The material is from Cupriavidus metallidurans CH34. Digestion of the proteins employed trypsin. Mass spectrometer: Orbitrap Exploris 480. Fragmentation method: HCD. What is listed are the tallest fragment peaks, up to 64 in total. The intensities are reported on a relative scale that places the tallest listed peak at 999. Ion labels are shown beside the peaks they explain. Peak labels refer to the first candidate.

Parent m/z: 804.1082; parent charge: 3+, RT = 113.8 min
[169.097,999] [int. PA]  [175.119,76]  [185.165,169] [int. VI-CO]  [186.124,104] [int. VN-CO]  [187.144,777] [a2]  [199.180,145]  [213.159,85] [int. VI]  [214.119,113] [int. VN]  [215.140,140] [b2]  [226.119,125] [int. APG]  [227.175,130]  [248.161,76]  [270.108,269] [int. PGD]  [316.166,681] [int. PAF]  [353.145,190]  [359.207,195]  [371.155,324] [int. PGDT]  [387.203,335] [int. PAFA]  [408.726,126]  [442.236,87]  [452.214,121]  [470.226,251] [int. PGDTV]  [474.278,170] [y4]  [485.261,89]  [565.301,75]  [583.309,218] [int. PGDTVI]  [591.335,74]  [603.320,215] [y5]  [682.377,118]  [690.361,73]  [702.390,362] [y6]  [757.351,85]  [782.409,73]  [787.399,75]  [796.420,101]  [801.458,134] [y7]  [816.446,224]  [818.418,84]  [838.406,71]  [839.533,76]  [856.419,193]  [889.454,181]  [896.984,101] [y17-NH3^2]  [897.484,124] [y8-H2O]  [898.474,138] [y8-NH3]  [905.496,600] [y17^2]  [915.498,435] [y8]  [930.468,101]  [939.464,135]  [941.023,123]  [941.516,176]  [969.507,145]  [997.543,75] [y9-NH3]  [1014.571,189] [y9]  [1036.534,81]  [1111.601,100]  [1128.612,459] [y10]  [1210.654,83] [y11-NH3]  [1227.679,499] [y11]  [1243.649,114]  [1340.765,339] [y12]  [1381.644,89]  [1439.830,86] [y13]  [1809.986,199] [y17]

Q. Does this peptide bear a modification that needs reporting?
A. No, nothing to report.

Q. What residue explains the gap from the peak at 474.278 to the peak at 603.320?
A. The gap equals 129.042 and corresponds to glutamate (E), which has a residue mass of 129.043.

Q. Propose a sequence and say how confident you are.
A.
* TIPAFAPGDTVIVNVNVVEGNRK [99%]

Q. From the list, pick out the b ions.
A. b2.

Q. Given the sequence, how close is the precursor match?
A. Referenced to the computed m/z of 804.1078, the error is +0.5 ppm.

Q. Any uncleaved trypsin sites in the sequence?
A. Missed cleavages: 1; C-terminal to R22.